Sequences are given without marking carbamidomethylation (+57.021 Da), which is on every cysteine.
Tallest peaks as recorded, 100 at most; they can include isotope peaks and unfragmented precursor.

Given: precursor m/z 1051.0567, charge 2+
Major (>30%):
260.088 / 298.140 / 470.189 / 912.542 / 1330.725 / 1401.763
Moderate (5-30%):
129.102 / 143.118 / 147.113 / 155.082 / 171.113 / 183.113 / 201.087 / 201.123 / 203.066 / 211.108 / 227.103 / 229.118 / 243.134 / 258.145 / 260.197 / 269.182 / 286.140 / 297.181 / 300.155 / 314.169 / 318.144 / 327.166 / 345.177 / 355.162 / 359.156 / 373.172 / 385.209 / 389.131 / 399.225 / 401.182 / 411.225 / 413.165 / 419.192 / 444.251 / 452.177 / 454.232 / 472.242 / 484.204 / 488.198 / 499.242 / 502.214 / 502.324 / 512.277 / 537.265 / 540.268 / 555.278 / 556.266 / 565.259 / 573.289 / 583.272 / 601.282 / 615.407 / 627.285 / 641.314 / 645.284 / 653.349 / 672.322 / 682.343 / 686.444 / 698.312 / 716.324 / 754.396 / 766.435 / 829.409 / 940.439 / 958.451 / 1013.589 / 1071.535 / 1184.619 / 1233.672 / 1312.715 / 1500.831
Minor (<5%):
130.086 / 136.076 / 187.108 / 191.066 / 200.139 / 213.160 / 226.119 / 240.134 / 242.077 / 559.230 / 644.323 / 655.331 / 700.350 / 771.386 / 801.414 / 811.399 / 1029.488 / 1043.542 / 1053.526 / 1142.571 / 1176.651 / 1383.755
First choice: EVSDGIVAPGYTPEALEILK [99%]
Formula: C95H153N21O32
Precursor mass error: -0.1 ppm
Matched intensity: 57%
Cleavages seen: 14 of 19
Order not fixed by the main ion series: E1-V2, S3-G5, P13-E14, E17-I18
Explained peaks:
y12: 1330.725
internal SDG: 260.088
y8: 912.542
b3-H2O: 298.140
b5-H2O: 470.189
y13: 1401.763
internal SDGI: 373.172
b6-H2O: 583.272
b6: 601.282
internal DGI: 286.140
internal PEALE: 540.268
a6: 573.289
a2: 201.123
internal PEALEI: 653.349
b2: 229.118
y14: 1500.831
b5: 488.198
internal PGYT: 419.192
y6: 686.444
internal PEAL: 411.225
b4-H2O: 413.165
y9: 1013.589
b2-H2O: 211.108
internal PGY: 318.144
y2: 260.197
y11: 1233.672
y4: 502.324
internal VSDG: 359.156
internal DGIV: 385.209
y5: 615.407
y1: 147.113
internal PGYTPE: 645.284
internal EAL: 314.169
b7-H2O: 682.343
y12-H2O: 1312.715
y1-H2O: 129.102
internal SDG-H2O: 242.077
b7: 700.350
y10: 1176.651
immonium Y: 136.076
b8: 771.386
internal APG: 226.119
y1-NH3: 130.086
y13-H2O: 1383.755

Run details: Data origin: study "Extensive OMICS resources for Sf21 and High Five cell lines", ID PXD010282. The study covers Spodoptera frugiperda and Trichoplusia ni. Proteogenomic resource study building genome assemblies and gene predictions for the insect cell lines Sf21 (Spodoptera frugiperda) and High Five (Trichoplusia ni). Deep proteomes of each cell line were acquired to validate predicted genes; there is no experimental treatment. Sample details: strain: Sf21; material: cells; extract: tryptic peptides, high pH reversed-phase prefractionated; method: MaxQuant Andromeda peak list, HCD FTMS. Protease for the digest: trypsin. The peak lists were processed by MaxQuant, which moves fragments of known charge to their 1+ m/z.